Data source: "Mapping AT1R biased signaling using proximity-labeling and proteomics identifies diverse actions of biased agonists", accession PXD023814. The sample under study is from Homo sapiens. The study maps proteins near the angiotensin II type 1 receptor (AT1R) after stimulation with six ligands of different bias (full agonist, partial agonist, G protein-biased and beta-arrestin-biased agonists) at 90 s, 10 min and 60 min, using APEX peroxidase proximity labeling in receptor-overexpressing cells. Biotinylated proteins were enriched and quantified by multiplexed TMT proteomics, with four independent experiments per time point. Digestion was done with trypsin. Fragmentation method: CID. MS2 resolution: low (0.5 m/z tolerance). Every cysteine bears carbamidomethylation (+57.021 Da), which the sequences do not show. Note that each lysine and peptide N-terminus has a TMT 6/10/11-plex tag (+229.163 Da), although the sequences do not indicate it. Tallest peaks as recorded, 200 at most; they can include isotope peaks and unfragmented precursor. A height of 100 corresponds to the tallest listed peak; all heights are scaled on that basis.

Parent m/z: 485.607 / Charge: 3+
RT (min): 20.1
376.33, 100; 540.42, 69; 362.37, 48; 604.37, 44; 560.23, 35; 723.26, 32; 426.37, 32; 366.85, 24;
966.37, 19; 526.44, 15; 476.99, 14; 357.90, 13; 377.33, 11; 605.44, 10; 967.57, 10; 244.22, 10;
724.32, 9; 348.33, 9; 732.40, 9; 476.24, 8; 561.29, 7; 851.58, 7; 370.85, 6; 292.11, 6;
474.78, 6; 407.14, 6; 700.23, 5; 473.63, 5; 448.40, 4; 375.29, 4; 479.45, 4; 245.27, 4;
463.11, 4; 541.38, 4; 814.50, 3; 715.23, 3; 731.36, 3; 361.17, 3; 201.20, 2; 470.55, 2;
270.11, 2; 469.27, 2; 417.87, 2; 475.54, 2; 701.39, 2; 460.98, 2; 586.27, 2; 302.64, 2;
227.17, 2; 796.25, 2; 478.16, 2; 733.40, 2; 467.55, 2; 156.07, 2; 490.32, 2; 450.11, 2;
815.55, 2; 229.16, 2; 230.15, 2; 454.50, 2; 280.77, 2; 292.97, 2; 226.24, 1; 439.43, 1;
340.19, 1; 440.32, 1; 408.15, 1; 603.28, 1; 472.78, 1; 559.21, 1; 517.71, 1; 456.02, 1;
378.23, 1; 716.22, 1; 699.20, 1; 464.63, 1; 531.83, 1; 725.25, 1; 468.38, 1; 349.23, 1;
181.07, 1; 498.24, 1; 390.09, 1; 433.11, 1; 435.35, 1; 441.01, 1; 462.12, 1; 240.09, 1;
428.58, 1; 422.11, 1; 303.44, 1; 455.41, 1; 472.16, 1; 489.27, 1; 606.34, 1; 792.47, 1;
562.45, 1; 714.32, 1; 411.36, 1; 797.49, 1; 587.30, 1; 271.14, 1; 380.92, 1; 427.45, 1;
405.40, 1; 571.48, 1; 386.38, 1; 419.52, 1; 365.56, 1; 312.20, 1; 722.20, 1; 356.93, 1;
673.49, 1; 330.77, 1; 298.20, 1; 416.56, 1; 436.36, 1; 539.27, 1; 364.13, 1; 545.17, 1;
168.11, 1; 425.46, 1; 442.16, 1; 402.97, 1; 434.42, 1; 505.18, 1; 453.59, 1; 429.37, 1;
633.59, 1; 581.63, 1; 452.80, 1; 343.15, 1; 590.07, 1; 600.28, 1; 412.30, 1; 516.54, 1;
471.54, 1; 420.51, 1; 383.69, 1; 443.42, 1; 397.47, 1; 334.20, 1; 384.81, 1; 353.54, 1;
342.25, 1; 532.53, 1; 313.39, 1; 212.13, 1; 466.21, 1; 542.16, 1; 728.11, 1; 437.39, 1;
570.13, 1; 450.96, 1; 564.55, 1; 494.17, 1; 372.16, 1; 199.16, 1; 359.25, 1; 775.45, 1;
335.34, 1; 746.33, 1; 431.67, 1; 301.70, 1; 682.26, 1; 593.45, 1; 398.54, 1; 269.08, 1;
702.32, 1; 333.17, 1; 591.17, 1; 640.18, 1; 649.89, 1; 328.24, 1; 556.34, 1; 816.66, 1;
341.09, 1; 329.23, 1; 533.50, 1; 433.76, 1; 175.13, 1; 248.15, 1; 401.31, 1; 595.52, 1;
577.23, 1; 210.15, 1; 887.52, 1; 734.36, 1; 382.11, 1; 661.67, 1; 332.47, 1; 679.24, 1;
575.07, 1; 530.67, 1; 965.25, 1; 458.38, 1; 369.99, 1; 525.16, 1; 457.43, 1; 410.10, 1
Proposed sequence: MQAYQDIK (confidence 0.99)
Modified residues: only the fixed ones
Elemental formula: C59[13C]8H109N13[15N]2O18S
Intensity explained: 64%
Bond coverage: 6 of 7
Organism: Homo sapiens
Observed mass: 1453.799 Da
Peaks accounted for: 302.64 (y3++), 357.90 (y4-H2O++), 361.17 (b1+), 362.37 (b4++), 366.85 (y4++), 376.33 (y1+), 377.33 (y1+ isotope), 426.37 (b5++), 448.40 (y5++), 540.42 (b7++), 560.23 (b3+), 561.29 (b3+ isotope), 586.27 (y3-H2O+), 587.30 (y3-H2O+ isotope), 604.37 (y3+), 605.44 (y3+ isotope), 723.26 (b4+), 724.32 (b4+ isotope), 732.40 (y4+), 733.40 (y4+ isotope), 966.37 (b6+)